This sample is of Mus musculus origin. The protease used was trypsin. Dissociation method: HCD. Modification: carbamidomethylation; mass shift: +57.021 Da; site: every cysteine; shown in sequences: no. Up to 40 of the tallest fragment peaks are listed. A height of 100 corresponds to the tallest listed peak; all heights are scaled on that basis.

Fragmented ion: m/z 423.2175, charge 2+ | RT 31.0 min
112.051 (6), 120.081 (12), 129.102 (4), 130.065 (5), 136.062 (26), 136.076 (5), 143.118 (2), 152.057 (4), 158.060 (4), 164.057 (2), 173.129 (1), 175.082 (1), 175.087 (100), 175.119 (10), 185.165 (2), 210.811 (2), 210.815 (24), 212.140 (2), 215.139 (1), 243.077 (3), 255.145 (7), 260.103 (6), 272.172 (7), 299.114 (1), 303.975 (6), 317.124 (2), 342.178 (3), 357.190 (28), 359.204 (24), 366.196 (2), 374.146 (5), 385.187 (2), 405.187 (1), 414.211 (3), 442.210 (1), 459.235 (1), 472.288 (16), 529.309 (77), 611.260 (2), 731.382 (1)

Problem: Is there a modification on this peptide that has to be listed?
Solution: Yes. Modification(s): oxidation on W3.

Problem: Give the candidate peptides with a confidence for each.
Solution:
- GGW(ox)GISPR (confidence 90%)

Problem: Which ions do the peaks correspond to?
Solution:
175.119 y1
255.145 y2-NH3
260.103 int GW(ox)
272.172 y2
299.114 b3-H2O
317.124 b3
342.178 y3-NH3
357.190 y6-H2O^2
359.204 y3
366.196 y6^2
374.146 b4
414.211 precursor-H2O^2
472.288 y4
529.309 y5
731.382 y6

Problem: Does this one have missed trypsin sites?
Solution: The peptide contains none.